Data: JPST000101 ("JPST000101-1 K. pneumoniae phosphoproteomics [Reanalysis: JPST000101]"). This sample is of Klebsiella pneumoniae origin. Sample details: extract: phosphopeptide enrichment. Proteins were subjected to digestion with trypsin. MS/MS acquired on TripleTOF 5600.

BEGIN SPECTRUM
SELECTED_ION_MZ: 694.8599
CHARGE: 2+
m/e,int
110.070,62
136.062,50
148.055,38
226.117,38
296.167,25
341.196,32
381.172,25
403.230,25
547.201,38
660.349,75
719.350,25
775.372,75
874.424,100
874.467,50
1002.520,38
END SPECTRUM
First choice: ISADKVDQEVER
Reliability: fairly high, 90%
Other possibilities: -
Mods: none | Precursor error: +7.9 ppm | Explained intensity: 34% | Bonds covered: 4 of 11 | Observed mass: 1387.705 Da | Order taken from the database: I1-D4, D7-E9, V10-R12
Peak labels: 874.424 = y_7, 775.372 = y_6, 1002.520 = y_8, 403.230 = y_3